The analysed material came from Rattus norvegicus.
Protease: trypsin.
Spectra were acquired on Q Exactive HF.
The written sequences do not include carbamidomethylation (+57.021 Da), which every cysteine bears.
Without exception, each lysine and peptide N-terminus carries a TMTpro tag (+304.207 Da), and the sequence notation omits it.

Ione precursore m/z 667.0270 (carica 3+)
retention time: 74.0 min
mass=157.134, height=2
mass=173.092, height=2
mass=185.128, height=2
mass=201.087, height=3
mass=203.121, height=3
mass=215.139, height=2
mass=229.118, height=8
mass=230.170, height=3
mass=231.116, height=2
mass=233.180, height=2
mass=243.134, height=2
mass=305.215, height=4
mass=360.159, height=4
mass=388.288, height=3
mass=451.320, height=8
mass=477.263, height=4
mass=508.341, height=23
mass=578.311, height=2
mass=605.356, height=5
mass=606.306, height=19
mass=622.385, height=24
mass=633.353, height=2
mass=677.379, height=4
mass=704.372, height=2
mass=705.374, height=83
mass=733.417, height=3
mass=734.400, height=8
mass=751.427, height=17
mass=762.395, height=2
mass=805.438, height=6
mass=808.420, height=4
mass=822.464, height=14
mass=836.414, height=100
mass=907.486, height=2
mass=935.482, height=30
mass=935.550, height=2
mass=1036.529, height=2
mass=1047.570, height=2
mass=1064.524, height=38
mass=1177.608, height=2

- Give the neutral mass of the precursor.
  The expression (m/z − 1.00728) × 3 evaluates to 1998.059 Da.

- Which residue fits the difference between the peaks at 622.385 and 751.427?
  Observed 129.042, residue mass 129.043, matched to glutamate (E).

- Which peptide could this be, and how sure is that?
  GDEVMVELAENGK, probability 0.99

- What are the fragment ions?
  [(836.414, "b5"), (705.374, "b4"), (1064.524, "b7"), (935.482, "b6"), (622.385, "y3"), (508.341, "y2"), (606.306, "b3"), (751.427, "y4"), (822.464, "y5"), (451.320, "y1"), (734.400, "y4-NH3"), (229.118, "internal-EV"), (805.438, "y5-NH3"), (605.356, "y3-NH3"), (477.263, "b2"), (677.379, "a4"), (360.159, "internal-EVM"), (305.215, "cleaved tag"), (808.420, "a5"), (733.417, "y4-H2O"), (201.087, "internal-AE"), (203.121, "internal-VM-CO"), (231.116, "internal-VM"), (185.128, "internal-LA"), (215.139, "internal-EL-CO"), (935.550, "y6"), (243.134, "internal-EL"), (157.134, "internal-LA-CO"), (1036.529, "a7"), (1177.608, "b8"), (578.311, "a3"), (907.486, "a6"), (1047.570, "y7-NH3"), (173.092, "internal-AE-CO")]

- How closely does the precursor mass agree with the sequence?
  The deviation from the calculated m/z of 667.0269 is +0.1 ppm.

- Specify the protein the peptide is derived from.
  Myosin-10 (Myh10, Q9JLT0), residues 55 to 67.

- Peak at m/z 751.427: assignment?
  m/z 751.427 = y4; the last 4 residues (ENGK), charge 1+.

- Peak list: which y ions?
  y1, y2, y3, y4, y5 and y6.